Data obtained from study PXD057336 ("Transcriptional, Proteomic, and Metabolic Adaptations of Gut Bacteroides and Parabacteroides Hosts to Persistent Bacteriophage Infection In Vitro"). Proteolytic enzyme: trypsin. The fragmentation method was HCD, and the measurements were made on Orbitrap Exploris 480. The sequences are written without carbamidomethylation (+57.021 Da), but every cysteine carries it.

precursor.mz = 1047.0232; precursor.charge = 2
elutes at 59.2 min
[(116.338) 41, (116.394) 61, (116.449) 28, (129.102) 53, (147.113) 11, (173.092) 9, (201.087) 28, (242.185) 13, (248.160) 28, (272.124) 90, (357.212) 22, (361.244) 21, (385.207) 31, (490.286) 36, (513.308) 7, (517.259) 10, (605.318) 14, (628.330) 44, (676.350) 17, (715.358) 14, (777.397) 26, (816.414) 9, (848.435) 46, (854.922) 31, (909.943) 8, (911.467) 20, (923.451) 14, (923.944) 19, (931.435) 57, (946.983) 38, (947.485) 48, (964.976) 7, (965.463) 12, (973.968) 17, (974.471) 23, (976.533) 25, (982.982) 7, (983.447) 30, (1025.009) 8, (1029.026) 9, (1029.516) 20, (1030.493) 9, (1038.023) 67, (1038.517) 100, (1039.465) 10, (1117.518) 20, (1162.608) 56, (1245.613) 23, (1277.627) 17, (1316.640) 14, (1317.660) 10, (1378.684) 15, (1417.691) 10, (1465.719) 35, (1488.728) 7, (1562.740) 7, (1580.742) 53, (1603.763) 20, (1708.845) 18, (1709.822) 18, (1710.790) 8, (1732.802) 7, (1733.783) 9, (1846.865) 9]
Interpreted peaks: 129.102 [y1-18]; 147.113 [y1]; 173.092 [a2]; 201.087 [b2]; 242.185 [int LK]; 248.160 [y2]; 272.124 [b3]; 357.212 [a4]; 361.244 [y3]; 385.207 [b4]; 490.286 [y4]; 605.318 [y5]; 628.330 [b6]; 676.350 [y6]; 715.358 [b7]; 777.397 [y7]; 816.414 [b8]; 848.435 [y8]; 854.922 [y15^2]; 911.467 [y16^2]; 923.451 [b17^2]; 923.944 [b17^2 M+1]; 931.435 [b9]; 946.983 [y17^2]; 947.485 [y17^2 M+1]; 965.463 [b18-17^2]; 973.968 [b18^2]; 974.471 [b18^2 M+1]; 976.533 [y9]; 1038.023 [parent-18^2]; 1038.517 [parent-17^2]; 1117.518 [b10]; 1162.608 [y10]; 1245.613 [b11]; 1277.627 [y11]; 1316.640 [b12]; 1378.684 [y12]; 1417.691 [b13]; 1465.719 [y13]; 1488.728 [b14]; 1562.740 [y14-18]; 1580.742 [y14]; 1603.763 [b15]; 1708.845 [y15]; 1732.802 [b16]
ID: AEALKDSTDWKATADELTK
ID confidence: almost certain
Elemental formula: C90H145N23O34
Backbone bonds with an ion: 17 of 18
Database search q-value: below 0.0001
Measured neutral mass: 2092.032 Da
Residues whose order the peaks leave open: A1-E2